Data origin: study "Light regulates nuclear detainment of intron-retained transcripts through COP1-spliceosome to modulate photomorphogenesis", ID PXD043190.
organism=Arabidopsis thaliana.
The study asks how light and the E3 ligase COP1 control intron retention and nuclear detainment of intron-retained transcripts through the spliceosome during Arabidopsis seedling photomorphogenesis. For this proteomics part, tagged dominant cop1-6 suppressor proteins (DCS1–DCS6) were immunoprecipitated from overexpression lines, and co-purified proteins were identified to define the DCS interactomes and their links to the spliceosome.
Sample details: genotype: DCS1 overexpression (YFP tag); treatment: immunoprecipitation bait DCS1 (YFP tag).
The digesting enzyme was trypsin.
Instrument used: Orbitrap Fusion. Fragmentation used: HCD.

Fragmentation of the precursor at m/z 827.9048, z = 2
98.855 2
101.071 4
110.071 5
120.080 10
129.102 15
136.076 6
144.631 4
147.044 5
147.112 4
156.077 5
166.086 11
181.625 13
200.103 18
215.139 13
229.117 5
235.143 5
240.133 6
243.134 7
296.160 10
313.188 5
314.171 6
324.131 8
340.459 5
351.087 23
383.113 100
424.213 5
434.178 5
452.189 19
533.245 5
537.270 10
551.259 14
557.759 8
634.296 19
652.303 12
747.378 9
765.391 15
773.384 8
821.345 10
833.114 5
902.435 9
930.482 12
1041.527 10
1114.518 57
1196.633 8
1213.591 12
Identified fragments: y1 +K at 147.112; y4 +NEF at 537.270; y6 +HV at 773.384; y7 +E at 902.435; y9 +PD at 1114.518; y9^2+ at 557.759; y10 +V at 1213.591; b2 +EI at 243.134; b3 +A at 314.171; y1-18 at 129.102; b3-18 at 296.160; b4-18 at 424.213; b10-17^2+ at 551.259; a2 at 215.139; int(IAQ) at 313.188; immonium Q at 101.071; immonium H at 110.071; immonium F at 120.080
Interpretation: EIAQVPDEHVNEFK
Certainty: very high
Not ruled out: none close
Chemical formula: C73H111N19O25 | Monoisotopic mass: 1653.7999 Da | Share of listed intensity explained: 37% | Measured neutral mass: 1653.795 Da | Residues whose order the peaks leave open: E1-I2, P6-D7, H9-V10, N11-F13